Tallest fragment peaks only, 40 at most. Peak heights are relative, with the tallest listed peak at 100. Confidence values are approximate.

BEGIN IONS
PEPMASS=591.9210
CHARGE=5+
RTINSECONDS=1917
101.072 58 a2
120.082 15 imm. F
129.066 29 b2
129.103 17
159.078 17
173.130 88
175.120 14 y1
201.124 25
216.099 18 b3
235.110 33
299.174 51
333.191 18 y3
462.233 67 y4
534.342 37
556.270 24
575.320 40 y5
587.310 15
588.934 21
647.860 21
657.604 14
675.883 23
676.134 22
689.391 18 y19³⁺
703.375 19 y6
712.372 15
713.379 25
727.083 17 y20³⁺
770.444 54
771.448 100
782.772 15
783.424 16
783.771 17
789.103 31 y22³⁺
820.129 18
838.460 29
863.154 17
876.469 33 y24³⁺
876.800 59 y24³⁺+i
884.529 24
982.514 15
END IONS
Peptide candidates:
1. GASIDFGEIGIKALEHGKLTSQQIESAR - 0.90
PTMs: none; Formula: C128H211N37O43; Theoretical neutral mass: 2954.5461 Da; Backbone bonds with an ion: 11 of 27; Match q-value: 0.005; Source protein: Large ribosomal subunit protein uL16 (rplP, A0A4P6HNT5); Order taken from the database: G1-A2, D5-F6, G7-E8, G10-Q22, S26-A27

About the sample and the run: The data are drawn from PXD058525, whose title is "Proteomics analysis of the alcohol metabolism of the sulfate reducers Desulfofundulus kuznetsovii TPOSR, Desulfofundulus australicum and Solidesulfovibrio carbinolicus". Sample conditions: material: cells; genotype: wild type; treatment: electron donor: ethanol; dose: 20 mM; medium: sulfate basal medium with cobalt and vitamin B12; time: mid-exponential phase. Peptides were generated by digestion with trypsin. Mass spectrometer Orbitrap Exploris 480, fragmentation HCD.